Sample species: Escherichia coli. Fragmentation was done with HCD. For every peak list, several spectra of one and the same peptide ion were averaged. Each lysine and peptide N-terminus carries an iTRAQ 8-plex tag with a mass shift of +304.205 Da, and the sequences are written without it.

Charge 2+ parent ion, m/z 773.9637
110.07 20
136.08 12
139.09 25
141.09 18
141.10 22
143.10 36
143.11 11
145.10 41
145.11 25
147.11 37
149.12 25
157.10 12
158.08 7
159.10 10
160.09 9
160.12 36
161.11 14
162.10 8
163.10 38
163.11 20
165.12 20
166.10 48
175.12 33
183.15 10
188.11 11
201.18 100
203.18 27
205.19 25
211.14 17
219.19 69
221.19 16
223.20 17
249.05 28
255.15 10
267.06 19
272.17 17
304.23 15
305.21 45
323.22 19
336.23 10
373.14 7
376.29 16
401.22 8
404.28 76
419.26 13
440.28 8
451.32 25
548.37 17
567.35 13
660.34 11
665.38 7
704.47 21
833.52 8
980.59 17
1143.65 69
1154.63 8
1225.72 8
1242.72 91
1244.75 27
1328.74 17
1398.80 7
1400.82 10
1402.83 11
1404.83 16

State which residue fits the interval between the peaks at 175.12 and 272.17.
Here the gap is 97.05, a match for proline (P) with its residue mass of 97.05.

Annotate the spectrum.
404.28 -> b1, 1143.65 -> y6, 305.21 -> intact tag, 175.12 -> y1, 704.47 -> y3, 980.59 -> y5, 272.17 -> y2, 376.29 -> a1, 567.35 -> b2, 136.08 -> imm. Y, 255.15 -> y2-NH3, 833.52 -> y4

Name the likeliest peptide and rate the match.
1. VYFEKPR (very high)

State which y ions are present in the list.
y1, y2, y3, y4, y5 and y6.

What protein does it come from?
Phospho-2-dehydro-3-deoxyheptonate aldolase, Phe-sensitive (aroG, P0AB91), residues 93 to 99 (shared; other genes: 1).

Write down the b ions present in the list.
b1 and b2.

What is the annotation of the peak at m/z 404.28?
The signal at m/z 404.28 corresponds to b1, namely the first residue (V), charge 1+.